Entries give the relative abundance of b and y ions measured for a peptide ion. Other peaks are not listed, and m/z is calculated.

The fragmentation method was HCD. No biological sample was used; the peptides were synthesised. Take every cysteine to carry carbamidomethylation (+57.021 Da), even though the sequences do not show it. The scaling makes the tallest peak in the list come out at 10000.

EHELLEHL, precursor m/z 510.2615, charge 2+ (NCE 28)
132.102: 9502 = y1
267.109: 9800 = b2
269.161: 8198 = y2
396.151: 3301 = b3
398.203: 2200 = y3
444.714: 6699 = b7²⁺
445.740: 7202 = y7²⁺
511.287: 5200 = y4
622.320: 3501 = b5
624.372: 4199 = y5
751.362: 3701 = b6
753.414: 10000 = y6

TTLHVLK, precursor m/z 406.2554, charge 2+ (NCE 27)
147.113: 3799 = y1
203.103: 3899 = b2
248.666: 500 = y4²⁺
260.197: 1600 = y2
305.208: 1600 = y5²⁺
355.732: 2900 = y6²⁺
359.265: 2200 = y3
453.246: 1899 = b4
496.324: 5098 = y4
552.314: 2300 = b5
609.408: 10000 = y5
665.398: 1100 = b6
710.456: 3201 = y6

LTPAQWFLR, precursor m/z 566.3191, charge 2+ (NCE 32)
175.119: 900 = y1
215.139: 2200 = b2
288.203: 500 = y2
375.208: 200 = y5²⁺
435.271: 1100 = y3
459.253: 10000 = y7²⁺
509.777: 800 = y8²⁺
621.351: 3601 = y4
749.409: 4700 = y5
820.446: 4399 = y6
917.499: 9702 = y7
1018.547: 300 = y8

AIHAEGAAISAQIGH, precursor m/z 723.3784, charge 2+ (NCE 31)
156.077: 8423 = y1
185.128: 132 = b2
213.098: 7632 = y2
322.187: 9473 = b3
326.182: 3157 = y3
393.224: 3816 = b4
417.727: 132 = b9²⁺
454.241: 921 = y4
461.243: 263 = b10²⁺
522.267: 2764 = b5
525.278: 1184 = y5
579.289: 1184 = b6
612.310: 2632 = y6
631.318: 10000 = y13²⁺
650.326: 2764 = b7
687.860: 526 = y14²⁺
721.363: 3157 = b8
725.394: 1316 = y7
796.431: 1448 = y8
834.447: 2106 = b9
867.468: 658 = y9
921.479: 526 = b10
924.490: 2632 = y10
992.516: 395 = b11
1053.532: 2500 = y11
1120.575: 1448 = b12
1124.569: 3157 = y12
1233.659: 658 = b13
1261.628: 395 = y13
1290.680: 1184 = b14

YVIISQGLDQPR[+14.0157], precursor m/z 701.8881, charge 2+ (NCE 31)
189.135: 300 = y1
263.139: 8101 = b2
286.187: 1000 = y2
376.223: 4099 = b3
414.246: 2200 = y3
457.738: 400 = y8²⁺
489.307: 400 = b4
514.280: 500 = y9²⁺
529.273: 700 = y4
570.822: 300 = y10²⁺
576.339: 300 = b5
642.357: 600 = y5
699.378: 4299 = y6
827.437: 3501 = y7
914.469: 10000 = y8
1027.553: 5200 = y9
1140.637: 2600 = y10

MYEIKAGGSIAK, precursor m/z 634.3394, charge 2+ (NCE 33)
147.113: 3601 = y1
218.150: 3899 = y2
295.111: 7500 = b2
331.234: 500 = y3
366.224: 900 = y8²⁺
418.266: 300 = y4
422.766: 1000 = y9²⁺
424.154: 10000 = b3
475.287: 500 = y5
487.287: 1400 = y10²⁺
532.309: 3201 = y6
537.238: 900 = b4
568.819: 3401 = y11²⁺
603.346: 7700 = y7
665.333: 100 = b5
731.441: 7002 = y8
736.370: 800 = b6
793.391: 100 = b7
844.525: 3799 = y9
850.413: 100 = b8
937.445: 700 = b9
973.568: 3401 = y10
1050.529: 300 = b10
1121.566: 300 = b11
1136.631: 1000 = y11

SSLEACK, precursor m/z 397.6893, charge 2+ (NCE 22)
147.113: 500 = y1
175.071: 3999 = b2
288.155: 400 = b3
307.143: 700 = y2
310.657: 3501 = y5²⁺
354.173: 900 = y6²⁺
378.181: 3101 = y3
417.198: 300 = b4
507.223: 7002 = y4
620.307: 10000 = y5
707.339: 1700 = y6

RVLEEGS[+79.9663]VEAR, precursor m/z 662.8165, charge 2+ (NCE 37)
175.119: 4900 = y1
246.156: 10000 = y2
369.261: 400 = b3
375.199: 700 = y3
474.267: 900 = y4
498.303: 1200 = b4
627.346: 1600 = b5
684.367: 600 = b6